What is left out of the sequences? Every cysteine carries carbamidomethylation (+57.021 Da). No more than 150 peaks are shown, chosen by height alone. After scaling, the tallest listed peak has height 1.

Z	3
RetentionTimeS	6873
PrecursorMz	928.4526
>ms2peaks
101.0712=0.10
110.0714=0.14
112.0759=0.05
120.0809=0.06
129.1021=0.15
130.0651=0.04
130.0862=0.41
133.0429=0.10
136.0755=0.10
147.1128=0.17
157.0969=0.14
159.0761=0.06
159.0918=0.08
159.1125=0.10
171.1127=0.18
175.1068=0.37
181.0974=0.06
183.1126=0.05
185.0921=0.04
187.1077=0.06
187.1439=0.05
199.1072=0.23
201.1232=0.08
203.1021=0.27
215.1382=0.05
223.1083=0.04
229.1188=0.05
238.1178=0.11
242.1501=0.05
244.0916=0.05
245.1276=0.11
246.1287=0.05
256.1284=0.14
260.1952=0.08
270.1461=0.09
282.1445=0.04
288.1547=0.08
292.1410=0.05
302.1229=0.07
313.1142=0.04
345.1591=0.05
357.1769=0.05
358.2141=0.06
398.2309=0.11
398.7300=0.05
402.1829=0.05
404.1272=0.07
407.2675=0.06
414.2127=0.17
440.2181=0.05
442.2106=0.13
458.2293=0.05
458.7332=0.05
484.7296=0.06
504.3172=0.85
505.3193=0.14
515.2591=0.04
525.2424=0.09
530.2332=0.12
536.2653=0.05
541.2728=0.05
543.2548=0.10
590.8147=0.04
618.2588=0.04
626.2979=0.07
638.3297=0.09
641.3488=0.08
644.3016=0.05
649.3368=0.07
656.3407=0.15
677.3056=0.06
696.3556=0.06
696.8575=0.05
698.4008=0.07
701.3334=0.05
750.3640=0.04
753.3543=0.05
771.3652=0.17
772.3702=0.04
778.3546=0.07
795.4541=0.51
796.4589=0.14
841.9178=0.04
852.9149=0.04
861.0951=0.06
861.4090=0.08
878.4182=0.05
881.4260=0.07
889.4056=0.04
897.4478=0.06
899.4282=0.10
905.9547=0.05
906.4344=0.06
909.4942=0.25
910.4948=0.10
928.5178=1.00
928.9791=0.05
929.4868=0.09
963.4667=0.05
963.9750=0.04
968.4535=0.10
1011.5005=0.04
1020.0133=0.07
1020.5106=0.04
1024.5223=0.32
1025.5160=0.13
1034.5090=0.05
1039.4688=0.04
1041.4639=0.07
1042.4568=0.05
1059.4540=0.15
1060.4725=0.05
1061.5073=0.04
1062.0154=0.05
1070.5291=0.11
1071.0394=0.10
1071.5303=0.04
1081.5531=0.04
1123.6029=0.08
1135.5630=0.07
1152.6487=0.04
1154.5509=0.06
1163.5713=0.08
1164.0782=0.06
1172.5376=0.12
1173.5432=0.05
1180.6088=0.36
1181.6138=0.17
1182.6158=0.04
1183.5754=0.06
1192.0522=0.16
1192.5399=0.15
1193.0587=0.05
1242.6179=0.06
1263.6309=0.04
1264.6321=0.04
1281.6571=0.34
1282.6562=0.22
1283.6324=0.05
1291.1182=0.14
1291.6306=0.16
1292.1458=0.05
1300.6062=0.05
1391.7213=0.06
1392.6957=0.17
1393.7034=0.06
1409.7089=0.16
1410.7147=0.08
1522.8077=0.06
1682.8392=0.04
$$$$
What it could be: {"TTPTGWTLDQCIQTGVDNPGHPFIK": "confident, 99%"}
Modified residues: only the fixed ones | Chemical formula: C123H187N33O39S | Monoisotopic mass: 2782.3385 Da | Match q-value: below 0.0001 | Neutral mass: 2782.336 Da | Order taken from the database: T4-G5, G20-H21
Peaks accounted for: 147.1128 y1 +K; 260.1952 y2 +I; 407.2675 y3 +F; 504.3172 y4 +P; 698.4008 y6 +GH; 795.4541 y7 +P; 398.2309 y7++; 909.4942 y8 +N; 1024.5223 y9 +D; 1123.6029 y10 +V; 1180.6088 y11 +G; 590.8147 y11++; 1281.6571 y12 +T; 1409.7089 y13 +Q; 1522.8077 y14 +I; 1682.8392 y15 +C; 841.9178 y15++; 905.9547 y16++ +Q; 963.4667 y17++ +D; 1020.0133 y18++ +L; 1070.5291 y19++ +T; 1163.5713 y20++ +W; 1242.6179 y22++ +TG; 1291.1182 y23++ +P; 861.0951 y23+++; 203.1021 b2 +TT; 458.2293 b5 +PTG; 644.3016 b6 +W; 129.1021 y1-H2O; 130.0862 y1-NH3; 1263.6309 y12-H2O; 1391.7213 y13-H2O; 1392.6957 y13-NH3; 696.3556 y13-H2O++; 897.4478 y16-NH3++; 1011.5005 y18-NH3++; 1061.5073 y19-H2O++; 1154.5509 y20-H2O++; 1183.5754 y21-NH3++; 185.0921 b2-H2O; 282.1445 b3-H2O; 440.2181 b5-H2O; 626.2979 b6-H2O; 175.1068 a2; 157.0969 internal GV; 159.0761 internal TG; 171.1127 internal TP-CO; 181.0974 internal TP-H2O; 187.1439 internal TL-CO; 199.1072 internal TP; 201.1232 internal LD-CO; 215.1382 internal TL; 229.1188 internal LD; 238.1178 internal PTG-H2O; 242.1501 internal IQ; 244.0916 internal DQ; 245.1276 internal PF; 256.1284 internal PTG; 292.1410 internal PGH; 345.1591 internal TGW; 357.1769 internal LDQ; 358.2141 internal PFI; 402.1829 internal QCI; 404.1272 internal DQC; 442.2106 internal PTGW; 536.2653 internal PGHPF; 543.2548 internal PTGWT; 656.3407 internal PTGWTL; 101.0712 immonium Q; 110.0714 immonium H; 120.0809 immonium F; 133.0429 immonium C(cam); 159.0918 immonium W; 398.7300 y7++ iso1; 505.3193 y4 iso1; 696.8575 y13-H2O++ iso1; 796.4589 y7 iso1; 910.4948 y8 iso1; 963.9750 y17++ iso1; 1020.5106 y18++ iso1; 1062.0154 y19-H2O++ iso1; 1071.0394 y19++ iso1; 1164.0782 y20++ iso1; 1181.6138 y11 iso1; 1182.6158 y11 iso2; 1264.6321 y12-H2O iso1; 1282.6562 y12 iso1; 1291.6306 y23++ iso1; 1393.7034 y13-NH3 iso1; 1410.7147 y13 iso1

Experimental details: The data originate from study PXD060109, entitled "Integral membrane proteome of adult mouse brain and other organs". The material is from Mus musculus. Recorded for this sample: genotype: wild type; material: intestine; extract: integral membrane fraction (carbonate-extracted); time: adult. Peptides were produced with trypsin as the protease.